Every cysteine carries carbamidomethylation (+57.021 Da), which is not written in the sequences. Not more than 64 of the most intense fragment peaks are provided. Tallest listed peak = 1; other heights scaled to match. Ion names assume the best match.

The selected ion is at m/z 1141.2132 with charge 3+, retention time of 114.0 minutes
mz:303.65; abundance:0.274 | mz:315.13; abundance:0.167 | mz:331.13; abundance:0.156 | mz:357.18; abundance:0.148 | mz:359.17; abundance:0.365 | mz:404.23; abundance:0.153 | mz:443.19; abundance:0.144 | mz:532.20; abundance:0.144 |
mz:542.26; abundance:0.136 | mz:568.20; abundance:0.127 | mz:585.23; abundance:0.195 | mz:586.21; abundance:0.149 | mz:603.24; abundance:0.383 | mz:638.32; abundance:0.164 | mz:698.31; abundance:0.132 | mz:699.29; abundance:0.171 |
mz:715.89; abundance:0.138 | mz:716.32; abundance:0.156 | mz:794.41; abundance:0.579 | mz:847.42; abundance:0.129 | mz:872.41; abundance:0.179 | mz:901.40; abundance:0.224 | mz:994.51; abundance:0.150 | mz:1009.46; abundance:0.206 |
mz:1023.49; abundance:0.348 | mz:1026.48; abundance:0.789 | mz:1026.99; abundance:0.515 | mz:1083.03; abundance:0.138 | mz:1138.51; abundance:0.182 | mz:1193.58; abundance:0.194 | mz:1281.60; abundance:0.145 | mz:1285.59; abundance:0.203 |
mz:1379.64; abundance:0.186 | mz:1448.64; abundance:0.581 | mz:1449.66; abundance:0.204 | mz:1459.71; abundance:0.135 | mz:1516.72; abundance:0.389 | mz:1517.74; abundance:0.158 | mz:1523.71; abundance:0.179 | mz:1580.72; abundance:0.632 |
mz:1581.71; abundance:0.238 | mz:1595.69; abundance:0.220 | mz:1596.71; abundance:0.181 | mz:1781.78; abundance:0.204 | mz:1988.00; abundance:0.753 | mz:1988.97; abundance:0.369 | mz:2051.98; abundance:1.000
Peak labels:
872.41 y7
1009.46 y8
1193.58 y10
1379.64 y12
1523.71 y14
1580.72 y15
847.42 y16++
2051.98 y19
1026.48 y19++
1083.03 y20++
532.20 b5
603.24 b6
716.32 b7
901.40 b9
1449.66 b29++
1581.71 b31++
1459.71 y14-CH4SO
1516.72 y15-CH4SO
585.23 b6-H2O
586.21 b6-NH3
698.31 b7-H2O
699.29 b7-NH3
315.13 QDA internal
Interpretation: NSSQDAINAAADVLPNFLGGSADLAHSNM(ox)TYIK
Est. probability: 90%
Modified residues: oxidation on M29 | Elemental formula: C146H229N41O52S | Precursor error: -2.3 ppm | Explained intensity: 50% | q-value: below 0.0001 | Measured neutral mass: 3420.618 Da

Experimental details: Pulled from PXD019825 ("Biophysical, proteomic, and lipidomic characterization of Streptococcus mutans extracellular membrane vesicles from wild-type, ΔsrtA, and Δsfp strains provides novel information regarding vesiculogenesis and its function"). The origin of the sample is Streptococcus mutans serotype C. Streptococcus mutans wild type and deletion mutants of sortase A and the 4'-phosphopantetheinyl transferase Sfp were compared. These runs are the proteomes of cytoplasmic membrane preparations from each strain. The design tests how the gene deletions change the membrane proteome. Conditions of this sample: material: cytoplasmic membrane; medium: Terleckyj defined medium; genotype: sfp deletion. The digestion used trypsin. MS instrument: Q Exactive HF.